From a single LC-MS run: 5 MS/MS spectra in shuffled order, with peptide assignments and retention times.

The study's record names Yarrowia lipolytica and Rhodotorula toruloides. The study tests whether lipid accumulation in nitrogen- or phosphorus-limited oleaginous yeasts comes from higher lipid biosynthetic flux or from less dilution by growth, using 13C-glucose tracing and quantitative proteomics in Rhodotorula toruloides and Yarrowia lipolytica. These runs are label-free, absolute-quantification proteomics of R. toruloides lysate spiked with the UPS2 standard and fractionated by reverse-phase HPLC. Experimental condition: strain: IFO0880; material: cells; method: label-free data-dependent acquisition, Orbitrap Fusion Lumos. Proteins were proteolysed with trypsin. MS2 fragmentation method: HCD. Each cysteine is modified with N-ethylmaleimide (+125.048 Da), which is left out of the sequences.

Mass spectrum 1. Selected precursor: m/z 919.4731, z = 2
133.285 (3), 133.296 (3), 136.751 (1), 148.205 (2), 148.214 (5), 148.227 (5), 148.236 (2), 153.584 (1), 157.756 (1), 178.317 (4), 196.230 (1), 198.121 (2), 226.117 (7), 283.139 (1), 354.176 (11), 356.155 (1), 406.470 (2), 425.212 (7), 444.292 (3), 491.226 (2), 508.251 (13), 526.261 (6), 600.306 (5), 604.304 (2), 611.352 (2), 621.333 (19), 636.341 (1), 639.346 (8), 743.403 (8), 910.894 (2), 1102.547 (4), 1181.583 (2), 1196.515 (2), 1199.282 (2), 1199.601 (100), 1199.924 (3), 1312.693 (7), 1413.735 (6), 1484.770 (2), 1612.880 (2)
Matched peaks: 444.292 (y4); 743.403 (y7); 1102.547 (y10); 1199.601 (y11); 600.306 (y11++); 1312.693 (y12); 1413.735 (y13); 1484.770 (y14); 226.117 (b2); 354.176 (b3); 425.212 (b4); 526.261 (b5); 639.346 (b6); 1181.583 (y11-H2O); 508.251 (b5-H2O); 621.333 (b6-H2O); 198.121 (a2); 611.352 (a6)
Proposed sequence: PQQATIPPFDSPDAVVR
Posterior probability: 0.99
RT (min): 64.8

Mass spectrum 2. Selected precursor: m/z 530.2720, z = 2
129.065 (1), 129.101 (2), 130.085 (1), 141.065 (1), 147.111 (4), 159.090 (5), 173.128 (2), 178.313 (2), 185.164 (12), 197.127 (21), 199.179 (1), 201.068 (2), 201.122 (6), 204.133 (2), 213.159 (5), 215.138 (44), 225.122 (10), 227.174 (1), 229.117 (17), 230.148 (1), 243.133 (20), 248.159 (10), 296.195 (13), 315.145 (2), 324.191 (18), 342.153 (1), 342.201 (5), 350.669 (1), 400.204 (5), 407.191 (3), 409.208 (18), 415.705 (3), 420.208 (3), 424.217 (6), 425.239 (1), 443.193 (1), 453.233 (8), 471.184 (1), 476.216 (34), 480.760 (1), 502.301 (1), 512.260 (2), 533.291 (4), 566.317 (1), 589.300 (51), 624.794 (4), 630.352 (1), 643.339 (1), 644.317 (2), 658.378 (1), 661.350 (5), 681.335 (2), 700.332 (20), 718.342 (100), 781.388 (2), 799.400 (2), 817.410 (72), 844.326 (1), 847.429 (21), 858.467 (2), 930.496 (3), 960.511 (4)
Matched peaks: 147.111 (y1); 248.159 (y2); 476.216 (y3); 589.300 (y4); 718.342 (y5); 817.410 (y6); 409.208 (y6++); 930.496 (y7); 243.133 (b2); 342.201 (b3); 129.101 (y1-H2O); 130.085 (y1-NH3); 230.148 (y2-H2O); 700.332 (y5-H2O); 350.669 (y5-H2O++); 799.400 (y6-H2O); 400.204 (y6-H2O++); 225.122 (b2-H2O); 324.191 (b3-H2O); 453.233 (b4-H2O); 566.317 (b5-H2O); 215.138 (a2); 185.164 (LV-CO internal); 201.122 (VE-CO internal); 213.159 (LV internal); 229.117 (VE internal); 443.193 (LCT internal)
Proposed sequence: ELVELCTK
Posterior probability: 0.99
RT (min): 58.0

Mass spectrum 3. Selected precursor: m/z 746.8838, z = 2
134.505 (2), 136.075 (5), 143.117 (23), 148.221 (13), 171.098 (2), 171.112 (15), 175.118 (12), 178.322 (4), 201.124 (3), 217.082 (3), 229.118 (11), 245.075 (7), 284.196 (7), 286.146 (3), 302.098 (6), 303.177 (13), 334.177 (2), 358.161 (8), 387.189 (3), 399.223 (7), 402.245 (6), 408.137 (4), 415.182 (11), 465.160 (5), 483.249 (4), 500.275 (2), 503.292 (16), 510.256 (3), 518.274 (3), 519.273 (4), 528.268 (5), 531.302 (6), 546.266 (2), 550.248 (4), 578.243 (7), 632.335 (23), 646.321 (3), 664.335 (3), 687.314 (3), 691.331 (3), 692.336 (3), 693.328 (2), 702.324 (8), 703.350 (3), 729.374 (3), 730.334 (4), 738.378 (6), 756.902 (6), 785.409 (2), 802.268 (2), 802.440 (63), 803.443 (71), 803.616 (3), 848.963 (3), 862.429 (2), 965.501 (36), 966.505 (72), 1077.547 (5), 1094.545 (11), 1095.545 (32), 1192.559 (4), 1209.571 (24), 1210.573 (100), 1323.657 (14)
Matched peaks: 175.118 (y1); 303.177 (y2); 402.245 (y3); 503.292 (y4); 632.335 (y5); 802.440 (y7); 965.501 (y8); 1094.545 (y9); 1209.571 (y10); 171.112 (b2); 284.196 (b3); 399.223 (b4); 528.268 (b5); 691.331 (b6); 785.409 (y7-NH3); 510.256 (b5-H2O); 730.334 (b7-H2O); 143.117 (a2); 334.177 (YGL internal); 358.161 (IDE internal); 408.137 (DEY internal); 465.160 (DEYG internal); 136.075 (imm Y)
Proposed sequence: GLIDEYGLETVQR
Posterior probability: 0.99
RT (min): 65.0

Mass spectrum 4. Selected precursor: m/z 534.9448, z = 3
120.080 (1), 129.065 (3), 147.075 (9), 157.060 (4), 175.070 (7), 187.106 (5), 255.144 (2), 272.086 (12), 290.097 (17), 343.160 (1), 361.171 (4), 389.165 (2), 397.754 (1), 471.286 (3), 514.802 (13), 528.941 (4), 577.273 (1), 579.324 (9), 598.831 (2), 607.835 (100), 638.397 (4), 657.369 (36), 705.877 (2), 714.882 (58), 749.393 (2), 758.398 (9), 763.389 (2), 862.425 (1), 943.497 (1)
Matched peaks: 638.397 (y6); 397.754 (y7++); 471.286 (y8++); 514.802 (y9++); 579.324 (y10++); 607.835 (y11++); 657.369 (y12++); 714.882 (y13++); 758.398 (y14++); 175.070 (b2); 290.097 (b3); 389.165 (b4); 255.144 (y2-NH3); 598.831 (y11-H2O++); 705.877 (y13-H2O++); 749.393 (y14-H2O++); 157.060 (b2-H2O); 272.086 (b3-H2O); 147.075 (a2); 361.171 (a4); 528.941 (precursor-H2O+++); 120.080 (imm F)
Proposed sequence: SSDVGESFRPVVAPR
Posterior probability: 0.99
RT (min): 45.6

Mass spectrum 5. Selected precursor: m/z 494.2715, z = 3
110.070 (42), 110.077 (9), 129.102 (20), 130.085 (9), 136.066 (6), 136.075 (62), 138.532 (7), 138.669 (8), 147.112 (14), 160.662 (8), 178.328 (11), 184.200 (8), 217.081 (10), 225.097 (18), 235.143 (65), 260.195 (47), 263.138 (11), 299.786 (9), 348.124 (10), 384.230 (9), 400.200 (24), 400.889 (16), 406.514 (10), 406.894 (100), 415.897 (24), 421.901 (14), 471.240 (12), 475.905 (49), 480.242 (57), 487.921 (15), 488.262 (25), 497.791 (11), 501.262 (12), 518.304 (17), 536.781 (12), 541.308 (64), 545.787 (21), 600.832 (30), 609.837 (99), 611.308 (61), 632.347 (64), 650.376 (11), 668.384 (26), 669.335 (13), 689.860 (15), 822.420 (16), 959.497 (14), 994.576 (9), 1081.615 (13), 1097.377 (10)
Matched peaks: 147.112 (y1); 260.195 (y2); 668.384 (y5); 384.230 (y6++); 994.576 (y9); 497.791 (y9++); 1081.615 (y10); 541.308 (y10++); 609.837 (y11++); 406.894 (y11+++); 263.138 (b2); 400.200 (b3); 611.308 (b11++); 129.102 (y1-H2O); 130.085 (y1-NH3); 650.376 (y5-H2O); 600.832 (y11-H2O++); 235.143 (a2); 488.262 (precursor-H2O+++); 225.097 (HS internal); 110.070 (imm H); 136.075 (imm Y)
Proposed sequence: YVHSAGVVHRDLK
Posterior probability: 0.99
RT (min): 18.3